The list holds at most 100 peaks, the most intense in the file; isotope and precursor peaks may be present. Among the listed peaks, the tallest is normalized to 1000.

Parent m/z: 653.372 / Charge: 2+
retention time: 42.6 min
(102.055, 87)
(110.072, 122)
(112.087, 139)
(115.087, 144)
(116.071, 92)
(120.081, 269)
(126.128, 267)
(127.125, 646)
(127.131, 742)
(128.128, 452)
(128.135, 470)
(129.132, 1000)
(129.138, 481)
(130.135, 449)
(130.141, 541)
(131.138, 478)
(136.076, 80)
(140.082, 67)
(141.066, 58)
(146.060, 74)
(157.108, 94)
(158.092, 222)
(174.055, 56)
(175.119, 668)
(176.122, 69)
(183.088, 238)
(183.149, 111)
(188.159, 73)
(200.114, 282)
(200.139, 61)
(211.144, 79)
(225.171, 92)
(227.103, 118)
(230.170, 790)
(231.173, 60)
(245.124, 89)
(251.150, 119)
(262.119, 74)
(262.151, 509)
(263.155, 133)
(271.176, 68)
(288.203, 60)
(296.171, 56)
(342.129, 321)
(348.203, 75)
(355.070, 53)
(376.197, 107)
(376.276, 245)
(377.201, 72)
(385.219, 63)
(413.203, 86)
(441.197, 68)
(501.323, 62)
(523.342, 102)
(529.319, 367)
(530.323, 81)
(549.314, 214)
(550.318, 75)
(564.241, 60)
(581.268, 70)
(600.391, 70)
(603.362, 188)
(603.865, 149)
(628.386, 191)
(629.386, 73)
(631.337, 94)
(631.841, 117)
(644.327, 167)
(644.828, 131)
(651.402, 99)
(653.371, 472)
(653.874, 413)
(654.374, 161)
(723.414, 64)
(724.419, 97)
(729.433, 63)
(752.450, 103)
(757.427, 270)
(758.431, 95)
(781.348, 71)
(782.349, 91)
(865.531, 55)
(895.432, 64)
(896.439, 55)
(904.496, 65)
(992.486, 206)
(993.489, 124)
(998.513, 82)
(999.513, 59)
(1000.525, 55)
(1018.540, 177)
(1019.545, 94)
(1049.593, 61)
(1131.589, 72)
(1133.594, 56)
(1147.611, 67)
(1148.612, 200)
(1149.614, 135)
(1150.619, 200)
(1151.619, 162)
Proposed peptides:
#1 (tmt)-AK(succ)VEFNIR - strong
Modifications: a TMT 6/10/11-plex tag on the N-terminus and succinylation on K2
Formula: C56[13C]4H97N14[15N]O17
From protein: SERPINE1 mRNA-binding protein 1 (Serbp1, Q9CY58)
Protein's organism: Mus musculus
Peak annotations: 175.119: y1; 288.203: y2; 549.314: y4; 529.319: b2; 628.386: b3; 757.427: b4; 904.496: b5; 1018.540: b6; 157.108: y1-H2O; 158.092: y1-NH3; 271.176: y2-NH3; 385.219: y3-NH3; 501.323: a2; 600.391: a3; 729.433: a4; 653.371: precursor 2+; 102.055: E immonium; 112.087: R-NH3 immonium; 120.081: F immonium; 230.170: whole tag; 126.128: tag reporter; 127.125: tag reporter; 127.131: tag reporter; 128.128: tag reporter; 128.135: tag reporter; 129.132: tag reporter; 129.138: tag reporter; 130.135: tag reporter; 130.141: tag reporter; 131.138: tag reporter; 176.122: y1 isotope; 231.173: whole tag isotope; 530.323: b2 isotope; 550.318: y4 isotope; 629.386: b3 isotope; 653.874: precursor 2+ isotope; 654.374: precursor 2+ 2nd isotope; 758.431: b4 isotope; 1019.545: b6 isotope

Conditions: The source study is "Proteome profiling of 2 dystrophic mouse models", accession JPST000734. The sample was obtained from Mus musculus. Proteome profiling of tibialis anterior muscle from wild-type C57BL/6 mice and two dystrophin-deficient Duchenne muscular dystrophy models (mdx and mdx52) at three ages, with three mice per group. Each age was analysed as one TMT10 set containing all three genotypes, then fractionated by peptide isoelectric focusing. Recorded for this sample: strain: C57BL/6 background; material: tibialis anterior muscle; health: mixed: healthy and Duchenne muscular dystrophy models; multiplexed genotypes: wild type, mdx, mdx52 (3 mice each); fraction: IEF fraction 51. The digesting enzyme was trypsin. Instrument: Q Exactive; fragmentation: HCD.